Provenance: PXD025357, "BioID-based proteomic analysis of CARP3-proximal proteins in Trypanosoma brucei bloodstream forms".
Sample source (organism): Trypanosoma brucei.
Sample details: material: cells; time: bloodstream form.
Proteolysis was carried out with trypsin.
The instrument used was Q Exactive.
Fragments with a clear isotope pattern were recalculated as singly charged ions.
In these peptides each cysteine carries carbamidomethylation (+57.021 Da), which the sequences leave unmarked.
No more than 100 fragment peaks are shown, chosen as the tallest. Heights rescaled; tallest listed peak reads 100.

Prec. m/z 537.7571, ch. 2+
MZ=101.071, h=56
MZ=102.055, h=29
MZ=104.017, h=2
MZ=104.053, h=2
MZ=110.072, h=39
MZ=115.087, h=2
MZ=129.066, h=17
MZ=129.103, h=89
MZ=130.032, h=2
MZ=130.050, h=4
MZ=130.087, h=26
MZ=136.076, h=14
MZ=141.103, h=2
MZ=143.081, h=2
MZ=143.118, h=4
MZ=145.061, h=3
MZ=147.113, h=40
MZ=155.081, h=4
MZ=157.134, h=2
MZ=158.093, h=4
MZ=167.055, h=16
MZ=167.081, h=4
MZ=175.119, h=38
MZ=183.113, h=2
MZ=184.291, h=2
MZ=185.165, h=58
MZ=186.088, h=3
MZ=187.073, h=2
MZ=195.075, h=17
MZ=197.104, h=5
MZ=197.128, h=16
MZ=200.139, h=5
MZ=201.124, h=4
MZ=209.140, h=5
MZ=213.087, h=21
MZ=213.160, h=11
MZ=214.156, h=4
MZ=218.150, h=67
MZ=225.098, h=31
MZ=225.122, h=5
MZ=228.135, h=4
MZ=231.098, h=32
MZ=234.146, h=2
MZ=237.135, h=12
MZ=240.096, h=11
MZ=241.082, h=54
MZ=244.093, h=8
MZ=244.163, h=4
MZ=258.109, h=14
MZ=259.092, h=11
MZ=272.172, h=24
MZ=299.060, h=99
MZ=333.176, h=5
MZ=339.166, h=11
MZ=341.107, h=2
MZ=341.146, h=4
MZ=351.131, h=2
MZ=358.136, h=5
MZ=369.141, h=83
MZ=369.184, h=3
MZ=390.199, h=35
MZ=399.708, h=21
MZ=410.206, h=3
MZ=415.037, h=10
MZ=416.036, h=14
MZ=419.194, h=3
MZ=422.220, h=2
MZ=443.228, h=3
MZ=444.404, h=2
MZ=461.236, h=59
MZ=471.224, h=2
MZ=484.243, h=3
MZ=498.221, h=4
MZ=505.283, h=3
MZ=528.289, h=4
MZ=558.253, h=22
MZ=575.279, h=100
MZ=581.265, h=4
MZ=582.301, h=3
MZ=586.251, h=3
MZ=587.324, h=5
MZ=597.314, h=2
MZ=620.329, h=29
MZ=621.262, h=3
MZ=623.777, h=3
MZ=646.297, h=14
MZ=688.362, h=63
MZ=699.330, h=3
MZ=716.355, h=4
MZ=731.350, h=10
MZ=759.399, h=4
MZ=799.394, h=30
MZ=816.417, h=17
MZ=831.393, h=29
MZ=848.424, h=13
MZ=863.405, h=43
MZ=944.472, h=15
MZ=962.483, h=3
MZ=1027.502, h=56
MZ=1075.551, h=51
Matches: {"EEQLNAGDAK": 0.99}
Calculated monoisotopic mass: 1073.4989 Da; Precursor mass error: +0.7 ppm; Matched intensity: 53%; Cleavages seen: 8 of 9; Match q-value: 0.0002; Species: Trypanosoma brucei
Peak assignments:
147.113 y1
218.150 y2
333.176 y3
390.199 y4
461.236 y5
575.279 y6
688.362 y7
816.417 y8
259.092 b2
129.103 y1-H2O
130.087 y1-NH3
200.139 y2-H2O
201.124 y2-NH3
443.228 y5-H2O
558.253 y6-NH3
799.394 y8-NH3
399.708 y8-H2O++
241.082 b2-H2O
369.141 b3-H2O
102.055 a1
231.098 a2
129.066 AG internal
158.093 NA-CO internal
186.088 NA internal
187.073 DA internal
228.135 LN internal
240.096 EQ-H2O internal
244.093 AGD internal
258.109 EQ internal
358.136 NAGD internal
101.071 Q immonium